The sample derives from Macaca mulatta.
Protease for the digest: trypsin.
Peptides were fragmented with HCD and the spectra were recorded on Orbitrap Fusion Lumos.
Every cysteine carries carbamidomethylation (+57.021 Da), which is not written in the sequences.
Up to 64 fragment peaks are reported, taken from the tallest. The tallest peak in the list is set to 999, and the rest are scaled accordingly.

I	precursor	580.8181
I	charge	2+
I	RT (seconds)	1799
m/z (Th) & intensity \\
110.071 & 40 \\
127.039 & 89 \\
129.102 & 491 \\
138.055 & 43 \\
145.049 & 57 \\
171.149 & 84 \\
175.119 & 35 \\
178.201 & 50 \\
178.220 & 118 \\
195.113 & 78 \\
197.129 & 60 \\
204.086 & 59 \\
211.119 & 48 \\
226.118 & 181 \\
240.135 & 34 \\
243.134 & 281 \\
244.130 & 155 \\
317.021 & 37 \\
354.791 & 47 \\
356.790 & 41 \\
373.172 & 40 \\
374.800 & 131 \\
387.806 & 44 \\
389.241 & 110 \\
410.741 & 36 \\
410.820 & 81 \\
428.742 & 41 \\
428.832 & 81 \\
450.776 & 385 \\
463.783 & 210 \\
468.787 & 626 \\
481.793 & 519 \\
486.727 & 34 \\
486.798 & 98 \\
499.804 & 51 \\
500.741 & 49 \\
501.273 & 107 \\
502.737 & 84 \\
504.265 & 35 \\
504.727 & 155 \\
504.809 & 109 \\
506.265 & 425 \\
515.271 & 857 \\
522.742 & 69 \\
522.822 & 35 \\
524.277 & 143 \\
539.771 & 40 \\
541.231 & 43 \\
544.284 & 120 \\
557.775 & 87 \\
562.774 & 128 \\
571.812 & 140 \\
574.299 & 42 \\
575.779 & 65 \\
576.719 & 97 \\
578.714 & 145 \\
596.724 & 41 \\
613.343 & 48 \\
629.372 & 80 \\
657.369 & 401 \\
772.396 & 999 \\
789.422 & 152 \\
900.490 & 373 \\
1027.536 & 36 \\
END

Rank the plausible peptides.
ARQSTLDKEL
Posterior probability: 0.99

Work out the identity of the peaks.
389.24 y3
504.27 y4
544.28 b5
657.37 b6
772.40 b7
900.49 b8
515.27 b9^2+
243.13 y2-H2O
211.12 b2-NH3
506.27 b9-H2O^2+
629.37 a6
571.81 p-H2O^2+
373.17 internal-DKE

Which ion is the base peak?
Peak m/z 772.396 -> b7: the first 7 residues (ARQSTLD), charge 1+.

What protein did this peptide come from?
C4b-binding protein alpha chain (EGK_01711, G7MEQ0), residues 661 to 670 (other genes whose proteins hold it: 1).

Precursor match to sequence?
Compared with the calculated m/z (580.8171), the error amounts to +1.7 ppm.

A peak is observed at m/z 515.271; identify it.
The annotation at m/z 515.271 is b9^2+, which stands for the first 9 residues (ARQSTLDKE), charge 2+.